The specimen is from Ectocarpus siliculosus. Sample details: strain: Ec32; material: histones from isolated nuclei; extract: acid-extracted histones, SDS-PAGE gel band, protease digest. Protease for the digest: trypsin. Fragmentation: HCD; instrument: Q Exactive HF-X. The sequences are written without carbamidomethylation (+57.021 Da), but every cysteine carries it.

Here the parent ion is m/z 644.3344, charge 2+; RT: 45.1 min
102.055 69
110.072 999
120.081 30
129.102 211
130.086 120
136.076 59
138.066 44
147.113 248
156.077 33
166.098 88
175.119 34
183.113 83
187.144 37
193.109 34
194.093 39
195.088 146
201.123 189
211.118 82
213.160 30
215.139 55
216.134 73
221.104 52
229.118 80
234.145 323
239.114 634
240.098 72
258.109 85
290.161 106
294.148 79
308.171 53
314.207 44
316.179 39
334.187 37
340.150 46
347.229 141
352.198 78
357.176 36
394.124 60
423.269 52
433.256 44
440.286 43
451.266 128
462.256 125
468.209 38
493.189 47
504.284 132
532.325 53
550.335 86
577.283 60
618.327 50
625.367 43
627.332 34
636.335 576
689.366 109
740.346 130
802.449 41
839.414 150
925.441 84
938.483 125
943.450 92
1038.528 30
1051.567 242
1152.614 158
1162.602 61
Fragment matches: 147.113: y1, 294.148: y2, 504.284: y4, 618.327: y5, 689.366: y6, 802.449: y7, 229.118: b2, 129.102: y1-H2O, 130.086: y1-NH3, 440.286: y4-CH4SO, 625.367: y6-CH4SO, 340.150: b3-H2O, 468.209: b4-H2O, 102.055: a1, 201.123: a2
ID: EVEQIANPIM(ox)K
Estimated probability: 0.99
Modified residues: oxidation on M10
Molecular formula: C55H94N14O19S
Error: +0.2 ppm
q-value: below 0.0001
From protein: Molecular chaperones GRP78/BiP/KAR2, HSP70 superfamily (HSP, D7FQC8)
Protein positions: 625-635
Neutral mass: 1286.654 Da